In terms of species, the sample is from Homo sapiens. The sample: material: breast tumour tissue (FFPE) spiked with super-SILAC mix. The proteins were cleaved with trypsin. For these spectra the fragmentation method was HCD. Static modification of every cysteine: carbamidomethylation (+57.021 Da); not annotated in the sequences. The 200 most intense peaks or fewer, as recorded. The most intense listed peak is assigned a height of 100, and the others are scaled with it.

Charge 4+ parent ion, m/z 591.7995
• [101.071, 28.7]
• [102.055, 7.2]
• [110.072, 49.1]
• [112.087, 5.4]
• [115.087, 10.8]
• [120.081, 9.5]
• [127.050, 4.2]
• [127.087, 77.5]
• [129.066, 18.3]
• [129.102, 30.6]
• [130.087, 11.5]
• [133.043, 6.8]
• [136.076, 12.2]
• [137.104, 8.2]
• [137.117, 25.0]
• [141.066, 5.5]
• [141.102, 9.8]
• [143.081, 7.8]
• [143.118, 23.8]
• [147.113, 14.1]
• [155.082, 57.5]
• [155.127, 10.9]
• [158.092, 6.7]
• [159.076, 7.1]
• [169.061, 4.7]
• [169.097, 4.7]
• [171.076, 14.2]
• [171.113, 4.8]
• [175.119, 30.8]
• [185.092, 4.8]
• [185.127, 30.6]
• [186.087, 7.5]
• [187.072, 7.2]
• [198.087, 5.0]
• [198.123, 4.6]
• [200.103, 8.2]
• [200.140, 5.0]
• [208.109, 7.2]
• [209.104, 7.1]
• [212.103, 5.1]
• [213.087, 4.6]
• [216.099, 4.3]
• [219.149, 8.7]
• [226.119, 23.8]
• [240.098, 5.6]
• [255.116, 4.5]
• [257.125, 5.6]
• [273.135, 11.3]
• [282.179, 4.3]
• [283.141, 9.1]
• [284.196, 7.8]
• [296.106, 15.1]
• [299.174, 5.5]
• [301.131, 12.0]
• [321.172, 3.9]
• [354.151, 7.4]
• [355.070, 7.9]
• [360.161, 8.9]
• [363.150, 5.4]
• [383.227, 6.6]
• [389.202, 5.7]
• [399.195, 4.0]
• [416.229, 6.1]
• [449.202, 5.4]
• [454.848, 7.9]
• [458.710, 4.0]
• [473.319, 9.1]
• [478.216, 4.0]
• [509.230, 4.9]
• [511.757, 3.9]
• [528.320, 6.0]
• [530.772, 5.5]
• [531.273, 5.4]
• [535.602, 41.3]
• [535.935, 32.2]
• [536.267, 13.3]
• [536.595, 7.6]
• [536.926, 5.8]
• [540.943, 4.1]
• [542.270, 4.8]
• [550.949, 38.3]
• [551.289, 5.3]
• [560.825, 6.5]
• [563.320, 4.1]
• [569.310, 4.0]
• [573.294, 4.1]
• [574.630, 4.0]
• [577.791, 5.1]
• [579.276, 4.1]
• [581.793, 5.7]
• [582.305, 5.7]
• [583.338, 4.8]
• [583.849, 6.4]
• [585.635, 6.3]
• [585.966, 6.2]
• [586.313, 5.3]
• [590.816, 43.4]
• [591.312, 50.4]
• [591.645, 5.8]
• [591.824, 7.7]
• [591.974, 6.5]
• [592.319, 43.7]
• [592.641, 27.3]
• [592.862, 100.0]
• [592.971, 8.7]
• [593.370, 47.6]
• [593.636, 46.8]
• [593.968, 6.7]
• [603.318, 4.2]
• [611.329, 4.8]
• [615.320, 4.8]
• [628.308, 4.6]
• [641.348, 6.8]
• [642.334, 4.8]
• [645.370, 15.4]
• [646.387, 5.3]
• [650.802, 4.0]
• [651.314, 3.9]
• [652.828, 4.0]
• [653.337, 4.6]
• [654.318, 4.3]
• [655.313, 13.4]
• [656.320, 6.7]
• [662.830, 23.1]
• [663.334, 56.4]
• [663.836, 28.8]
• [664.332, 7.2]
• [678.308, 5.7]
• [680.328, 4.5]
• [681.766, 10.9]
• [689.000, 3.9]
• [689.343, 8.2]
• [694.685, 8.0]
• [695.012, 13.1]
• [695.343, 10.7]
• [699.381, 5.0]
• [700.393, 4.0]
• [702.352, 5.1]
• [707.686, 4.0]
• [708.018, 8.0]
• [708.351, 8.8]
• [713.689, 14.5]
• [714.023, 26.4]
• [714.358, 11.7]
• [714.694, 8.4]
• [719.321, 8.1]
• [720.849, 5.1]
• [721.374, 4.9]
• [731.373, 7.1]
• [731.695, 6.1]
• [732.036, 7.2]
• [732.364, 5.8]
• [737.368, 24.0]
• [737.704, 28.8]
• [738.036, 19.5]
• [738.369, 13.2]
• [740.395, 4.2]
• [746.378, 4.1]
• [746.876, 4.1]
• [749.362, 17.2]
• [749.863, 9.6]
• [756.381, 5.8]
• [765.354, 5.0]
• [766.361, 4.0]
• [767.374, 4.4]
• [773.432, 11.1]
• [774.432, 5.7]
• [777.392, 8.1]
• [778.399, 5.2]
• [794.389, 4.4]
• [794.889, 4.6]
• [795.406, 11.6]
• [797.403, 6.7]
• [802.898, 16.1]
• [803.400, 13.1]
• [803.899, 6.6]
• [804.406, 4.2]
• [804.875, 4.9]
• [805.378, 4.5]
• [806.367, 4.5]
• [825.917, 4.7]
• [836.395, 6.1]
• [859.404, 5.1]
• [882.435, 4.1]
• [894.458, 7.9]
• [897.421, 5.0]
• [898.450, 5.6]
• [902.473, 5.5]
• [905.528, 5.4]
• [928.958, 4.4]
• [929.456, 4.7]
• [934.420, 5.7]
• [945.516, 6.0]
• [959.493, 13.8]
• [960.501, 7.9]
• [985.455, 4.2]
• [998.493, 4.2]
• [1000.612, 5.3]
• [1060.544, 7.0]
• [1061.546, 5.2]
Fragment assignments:
imm Q	101.071
imm E	102.055
imm R-NH3	112.087
a2	127.087
y1-H2O	129.102
y1-NH3	130.087
y1	147.113
b2	155.082
a3	198.123
b3-H2O	208.109
b3	226.119
b4	283.141
y4	473.319
y10^2+	530.772
y10^2+ 13C	531.273
PRGDKG internal	611.329
y6	645.370
b14^2+	652.828
y20^3+	694.685
y21^3+	713.689
y21^3+ 13C	714.023
y21^3+ 13C2	714.358
y21^3+ 13C3	714.694
y22^3+	737.368
y22^3+ 13C	737.704
y22^3+ 13C2	738.036
y22^3+ 13C3	738.369
y7	773.432
y7 13C	774.432
y8	902.473
y18^2+	928.958
y18^2+ 13C	929.456
y9	959.493
y9 13C	960.501
y10	1060.544
y10 13C	1061.546
ID: GPAGPQGPRGDKGETGEQGDRGIK (0.90)
Formula: C96H158N34O36; Precursor mass error: +4.7 ppm; Bonds covered: 11 of 23; From protein: Collagen alpha-1(I) chain (COL1A1, P02452); Protein positions: 1085-1108; Taxon: Homo sapiens; Neutral mass: 2363.169 Da